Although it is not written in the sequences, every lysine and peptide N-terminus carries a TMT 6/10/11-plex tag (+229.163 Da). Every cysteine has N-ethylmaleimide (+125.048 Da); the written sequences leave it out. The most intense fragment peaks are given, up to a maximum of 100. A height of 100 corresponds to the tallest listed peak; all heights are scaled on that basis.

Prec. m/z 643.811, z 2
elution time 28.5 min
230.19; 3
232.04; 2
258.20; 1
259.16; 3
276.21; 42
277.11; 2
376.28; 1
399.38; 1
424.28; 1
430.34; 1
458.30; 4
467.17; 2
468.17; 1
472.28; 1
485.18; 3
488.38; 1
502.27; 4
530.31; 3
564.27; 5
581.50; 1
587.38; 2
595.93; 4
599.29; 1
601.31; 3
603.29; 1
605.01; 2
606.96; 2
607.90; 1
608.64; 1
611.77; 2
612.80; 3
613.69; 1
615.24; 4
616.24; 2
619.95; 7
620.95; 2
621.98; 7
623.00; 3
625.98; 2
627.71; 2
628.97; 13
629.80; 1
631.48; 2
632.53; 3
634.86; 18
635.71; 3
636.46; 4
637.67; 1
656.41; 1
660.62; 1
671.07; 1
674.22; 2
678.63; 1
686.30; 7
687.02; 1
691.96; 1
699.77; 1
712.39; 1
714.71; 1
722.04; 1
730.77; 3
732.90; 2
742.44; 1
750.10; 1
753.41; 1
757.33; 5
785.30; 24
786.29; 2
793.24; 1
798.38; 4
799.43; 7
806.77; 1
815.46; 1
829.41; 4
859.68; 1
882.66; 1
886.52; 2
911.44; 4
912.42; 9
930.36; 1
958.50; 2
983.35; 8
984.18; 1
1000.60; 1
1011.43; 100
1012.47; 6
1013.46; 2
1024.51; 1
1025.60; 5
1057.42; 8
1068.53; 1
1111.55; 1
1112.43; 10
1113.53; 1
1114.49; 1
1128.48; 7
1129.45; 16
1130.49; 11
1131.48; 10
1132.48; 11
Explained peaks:
ion	m/z
y2	276.21
y4	502.27
y5	601.31
y6	829.41
b1	458.30
b2	686.30
b3	785.30
b5	1011.43
b6	1112.43
y2-17	259.16
y4-17	485.18
a3	757.33
parent-18^2	634.86
b3 13C	786.29
b5 13C	1012.47
b6 13C	1113.53
Peptide: CCVPETR
How sure: 98%
Chemical formula: C51[13C]4H88N13[15N]O17S2
Calculated monoisotopic mass: 1285.5998 Da
Bond coverage: 5 of 6
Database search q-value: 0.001
Residues the ladder does not order: P4-E5

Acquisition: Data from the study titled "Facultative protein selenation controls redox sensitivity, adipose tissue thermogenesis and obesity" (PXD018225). The origin of the sample is Mus musculus. The study developed a mass spectrometric method to detect selenium incorporated into proteins in place of sulfur, focusing on thermogenic adipose tissue in mice. It examined facultative selenocysteine incorporation at cysteine sites such as UCP1 C253 and the effect of dietary selenium supplementation. Digestion of the proteins employed trypsin. Spectra from LTQ Orbitrap Velos, fragmentation method CID. Fragment m/z values are accurate only to about 0.5.